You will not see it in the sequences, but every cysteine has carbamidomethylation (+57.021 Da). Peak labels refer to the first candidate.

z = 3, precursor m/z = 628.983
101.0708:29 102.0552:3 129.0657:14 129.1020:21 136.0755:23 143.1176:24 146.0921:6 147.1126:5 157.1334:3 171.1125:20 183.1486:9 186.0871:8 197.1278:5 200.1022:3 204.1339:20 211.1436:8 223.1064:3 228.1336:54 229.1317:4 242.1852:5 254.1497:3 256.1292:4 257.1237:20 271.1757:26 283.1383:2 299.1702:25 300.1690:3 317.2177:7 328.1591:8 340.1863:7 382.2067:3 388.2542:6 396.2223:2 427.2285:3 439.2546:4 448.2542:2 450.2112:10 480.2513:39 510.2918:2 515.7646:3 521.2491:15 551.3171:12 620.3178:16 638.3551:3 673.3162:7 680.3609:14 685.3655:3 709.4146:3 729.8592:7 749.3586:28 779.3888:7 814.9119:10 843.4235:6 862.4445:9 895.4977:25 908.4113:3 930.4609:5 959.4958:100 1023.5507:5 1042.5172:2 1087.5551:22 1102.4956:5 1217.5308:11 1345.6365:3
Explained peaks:
y1	147.1126
y2	204.1339
y3	317.2177
y4	388.2542
y5	551.3171
y6	680.3609
y7	843.4235
y8	930.4609
y10	1102.4956
y11	1217.5308
y12	1345.6365
y12(2+)	673.3162
y13(2+)	729.8592
y14(2+)	779.3888
y15(2+)	814.9119
b2	129.0657
b3	257.1237
b4	328.1591
b5	427.2285
b11	1042.5172
y1-H2O	129.1020
a2	101.0708
a3	229.1317
a4	300.1690
Imm-E	102.0552
Imm-Y	136.0755
Putative peptide: AGQAVLKDGDSYEYAIGK (near certain)
PTMs: none | Chemical formula: C83H129N21O29 | Calculated monoisotopic mass: 1883.9265 Da | Bonds covered: 15 of 17 | Measured neutral mass: 1883.927 Da | Residues the ladder does not order: A1-G2, G9-D10
Looks chimeric with: AVGAPIEVAGM(ox)AR (2+, m/z 629.33): b2 171.1125, b3 228.1336, b4 299.1702, b5 396.2223, y4 450.2112, y5 521.2491, y6 620.3178, y7 749.3586, y8 862.4445, y9 959.4958, y11 1087.5551

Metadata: Digestion enzyme: trypsin. The instrument in this experiment was Orbitrap Exploris 480; ions were fragmented by HCD.